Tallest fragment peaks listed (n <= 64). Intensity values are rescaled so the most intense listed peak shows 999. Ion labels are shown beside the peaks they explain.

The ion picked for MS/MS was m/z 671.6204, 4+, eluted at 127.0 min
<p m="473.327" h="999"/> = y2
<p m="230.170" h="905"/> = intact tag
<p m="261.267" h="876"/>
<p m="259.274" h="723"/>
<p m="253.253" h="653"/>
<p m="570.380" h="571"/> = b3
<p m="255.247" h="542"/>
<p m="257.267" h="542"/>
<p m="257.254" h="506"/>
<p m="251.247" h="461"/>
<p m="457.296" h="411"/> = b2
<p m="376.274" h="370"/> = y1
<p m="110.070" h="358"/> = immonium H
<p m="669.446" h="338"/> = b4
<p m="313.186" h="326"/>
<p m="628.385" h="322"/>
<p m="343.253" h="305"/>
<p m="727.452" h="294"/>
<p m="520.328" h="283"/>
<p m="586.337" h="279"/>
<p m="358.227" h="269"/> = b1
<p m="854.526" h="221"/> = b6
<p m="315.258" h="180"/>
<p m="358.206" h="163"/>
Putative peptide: (+229.16)-QVLVGQMYDGGHLVIENQPK(+229.16)
Probability: 90%
Mods: a TMT 6/10/11-plex tag on the N-terminus and a TMT 6/10/11-plex tag on K20; Molecular formula: C114[13C]8H197N29[15N]2O34S; Calculated mass: 2682.4569 Da; Precursor mass error: -1.6 ppm; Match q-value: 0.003; From protein: Complex 1 LYR protein domain-containing protein (MGAL_10B047928, A0A8B6D3W1); Taxon: Mytilus galloprovincialis; Measured neutral mass: 2682.452 Da; Residues whose order the peaks leave open: G5-Q6, M7-Q18

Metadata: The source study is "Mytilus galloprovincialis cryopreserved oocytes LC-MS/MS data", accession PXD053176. Sample: Mytilus galloprovincialis. Sample conditions: material: oocytes; multiplexed conditions: seawater control, DMSO 1.5 M, ethylene glycol 1.5 M, each cryoprotectant with flash freezing or monitored slow freezing; fraction: 5. Protein digestion was performed with trypsin. Instrument used: LTQ Orbitrap Elite.